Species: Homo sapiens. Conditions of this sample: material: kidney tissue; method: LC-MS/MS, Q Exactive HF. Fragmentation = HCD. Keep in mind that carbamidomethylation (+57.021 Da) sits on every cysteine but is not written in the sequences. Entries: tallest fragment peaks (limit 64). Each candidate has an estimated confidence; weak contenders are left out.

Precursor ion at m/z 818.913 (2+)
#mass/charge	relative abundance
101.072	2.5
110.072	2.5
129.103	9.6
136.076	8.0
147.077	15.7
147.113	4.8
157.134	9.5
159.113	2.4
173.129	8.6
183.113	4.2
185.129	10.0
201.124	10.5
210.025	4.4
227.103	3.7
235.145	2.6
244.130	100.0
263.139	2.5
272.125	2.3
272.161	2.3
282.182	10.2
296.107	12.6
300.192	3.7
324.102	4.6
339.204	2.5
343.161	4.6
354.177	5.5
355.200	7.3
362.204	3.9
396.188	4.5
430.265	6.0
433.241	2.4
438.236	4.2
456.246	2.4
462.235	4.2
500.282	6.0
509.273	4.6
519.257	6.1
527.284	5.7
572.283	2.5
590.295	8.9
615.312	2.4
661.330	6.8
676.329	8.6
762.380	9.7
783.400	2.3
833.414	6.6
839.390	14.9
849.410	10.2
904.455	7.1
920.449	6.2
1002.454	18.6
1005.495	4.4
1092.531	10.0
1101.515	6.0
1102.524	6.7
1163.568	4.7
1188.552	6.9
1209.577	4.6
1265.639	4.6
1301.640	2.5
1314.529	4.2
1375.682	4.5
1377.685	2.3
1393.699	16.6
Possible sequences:
- ALSTTASTAAFDKQPQ	99%
Mods: none; Monoisotopic mass: 1635.8104 Da; Share of listed intensity explained: 57%; Bonds covered: 14 of 15; Protein's organism: Homo sapiens; Residues the ladder does not order: none
Matched peaks: 147.077 -> y1 | 244.130 -> y2 | 500.282 -> y4 | 615.312 -> y5 | 762.380 -> y6 | 833.414 -> y7 | 904.455 -> y8 | 1005.495 -> y9 | 1092.531 -> y10 | 1163.568 -> y11 | 783.400 -> y15^2+ | 185.129 -> b2 | 272.161 -> b3 | 1265.639 -> b13 | 1393.699 -> b14 | 227.103 -> y2-NH3 | 354.177 -> y3-H2O | 355.200 -> b4-H2O | 456.246 -> b5-H2O | 527.284 -> b6-H2O | 1375.682 -> b14-H2O | 157.134 -> a2 | 173.129 -> internal-LS-CO | 183.113 -> internal-LS-H2O | 201.124 -> internal-LS | 462.235 -> internal-AFDK | 519.257 -> internal-FDKQ | 101.072 -> imm Q